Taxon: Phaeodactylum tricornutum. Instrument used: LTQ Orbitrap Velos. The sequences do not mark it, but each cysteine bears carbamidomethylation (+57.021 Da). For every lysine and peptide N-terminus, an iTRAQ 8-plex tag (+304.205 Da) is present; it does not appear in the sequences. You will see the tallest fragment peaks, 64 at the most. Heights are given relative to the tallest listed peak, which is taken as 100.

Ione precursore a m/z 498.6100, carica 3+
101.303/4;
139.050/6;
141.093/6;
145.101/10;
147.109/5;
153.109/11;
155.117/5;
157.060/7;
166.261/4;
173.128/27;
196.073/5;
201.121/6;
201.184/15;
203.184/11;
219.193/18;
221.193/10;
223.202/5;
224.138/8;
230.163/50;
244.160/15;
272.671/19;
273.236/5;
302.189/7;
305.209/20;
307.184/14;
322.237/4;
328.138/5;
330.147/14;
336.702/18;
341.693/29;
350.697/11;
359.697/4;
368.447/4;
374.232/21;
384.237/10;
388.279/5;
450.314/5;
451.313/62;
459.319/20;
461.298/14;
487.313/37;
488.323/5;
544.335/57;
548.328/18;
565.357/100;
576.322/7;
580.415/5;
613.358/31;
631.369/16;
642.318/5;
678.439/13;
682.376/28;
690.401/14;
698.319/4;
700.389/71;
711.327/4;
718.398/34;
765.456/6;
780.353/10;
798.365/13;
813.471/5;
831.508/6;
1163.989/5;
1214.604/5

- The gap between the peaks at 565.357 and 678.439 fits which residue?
  Peak-to-peak difference 113.082; matches leucine or isoleucine (L/I), residue mass 113.084.

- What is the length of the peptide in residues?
  8 residues.

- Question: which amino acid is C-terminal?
  Lysine, symbol K.

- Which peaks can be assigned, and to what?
  305.209 intact tag, 374.232 y4-H2O 2+, 451.313 y1, 487.313 b2-H3PO4, 488.323 b2-H3PO4 iso1, 544.335 b3-H3PO4, 548.328 y2-NH3, 565.357 y2, 631.369 b4-H3PO4, 642.318 b3, 678.439 y3, 711.327 b4-H2O, 718.398 b5-H3PO4, 765.456 y4, 798.365 b5-H2O

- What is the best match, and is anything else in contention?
  S[+79.9663]IGSSLNK (prob. 0.99)

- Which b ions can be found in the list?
  b3.

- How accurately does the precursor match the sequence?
  Expected m/z 498.6110; deviation -2.0 ppm.

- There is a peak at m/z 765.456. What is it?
  m/z 765.456 is y4: the last 4 residues (SLNK), charge 1+.

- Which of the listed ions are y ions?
  y1, y2, y3 and y4.